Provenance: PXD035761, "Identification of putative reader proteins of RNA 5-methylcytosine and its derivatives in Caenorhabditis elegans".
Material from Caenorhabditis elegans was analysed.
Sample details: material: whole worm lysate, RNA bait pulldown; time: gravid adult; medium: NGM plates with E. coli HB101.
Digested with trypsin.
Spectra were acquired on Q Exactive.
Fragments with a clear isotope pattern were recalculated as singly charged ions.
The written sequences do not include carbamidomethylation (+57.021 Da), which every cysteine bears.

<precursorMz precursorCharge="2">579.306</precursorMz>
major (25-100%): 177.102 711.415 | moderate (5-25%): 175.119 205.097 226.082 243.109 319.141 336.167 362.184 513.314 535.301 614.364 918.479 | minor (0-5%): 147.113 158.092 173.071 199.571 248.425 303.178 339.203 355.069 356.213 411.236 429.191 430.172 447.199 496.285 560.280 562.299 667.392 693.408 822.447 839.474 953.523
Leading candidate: GFNQPTPIQR
Estimated confidence: confident, 99%
Runners-up: n/a
PTMs: none; Calculated mass: 1156.5989 Da; Bond coverage: 7 of 9; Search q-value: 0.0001; Protein match: RNA helicase (CELE_Y94H6A.5, Q688Z3); Organism: Caenorhabditis elegans; Order not fixed by the main ion series: G1-F2, P7-I8
Fragment ions:
158.092	y1-NH3+
175.119	y1+
177.102	a2+
205.097	b2+
243.109	int(NQ)
303.178	y2+
319.141	b3+
339.203	int(PIQ)
356.213	y6++
411.236	y7-H2O++
429.191	b4-H2O+
430.172	b4-NH3+
447.199	b4+
496.285	y4-NH3+
513.314	y4+
614.364	y5+
693.408	y6-H2O+
711.415	y6+
822.447	y7-NH3+
839.474	y7+
953.523	y8+